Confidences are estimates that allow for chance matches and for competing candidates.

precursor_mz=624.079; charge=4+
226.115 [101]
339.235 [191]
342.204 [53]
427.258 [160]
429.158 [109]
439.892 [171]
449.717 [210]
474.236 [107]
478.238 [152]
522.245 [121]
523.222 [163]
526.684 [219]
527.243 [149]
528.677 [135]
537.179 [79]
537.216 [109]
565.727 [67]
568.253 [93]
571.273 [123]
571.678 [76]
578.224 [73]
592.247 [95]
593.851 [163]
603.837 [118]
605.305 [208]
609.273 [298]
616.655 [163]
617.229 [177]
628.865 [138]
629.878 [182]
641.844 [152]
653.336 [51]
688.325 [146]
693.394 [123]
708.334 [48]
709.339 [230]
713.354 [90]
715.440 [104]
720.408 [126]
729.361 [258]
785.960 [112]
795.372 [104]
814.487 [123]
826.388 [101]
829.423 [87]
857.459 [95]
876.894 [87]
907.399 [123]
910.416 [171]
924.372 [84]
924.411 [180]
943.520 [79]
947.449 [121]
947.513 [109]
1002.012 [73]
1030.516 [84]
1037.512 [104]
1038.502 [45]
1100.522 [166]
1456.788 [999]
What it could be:
  KFDMSVSELAEANKLDTEKPLK (90%)
Modifications: none; Matched intensity: 28%; Cleavages seen: 9 of 21; Organism: Caulobacter vibrioides
Assignments: y6 = 715.440; y11++ = 628.865; y12++ = 693.394; y13 = 1456.788; b4 = 522.245; b5 = 609.273; b6 = 708.334; b7 = 795.372; b8 = 924.411; b9 = 1037.512; b5-NH3 = 592.247; b8-NH3 = 907.399

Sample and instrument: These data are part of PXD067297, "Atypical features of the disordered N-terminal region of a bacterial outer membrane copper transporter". The sample was sourced from Caulobacter vibrioides NA1000. Recorded for this sample: strain: NA1000; medium: PYE. The protease here was trypsin. MS used: timsTOF Pro.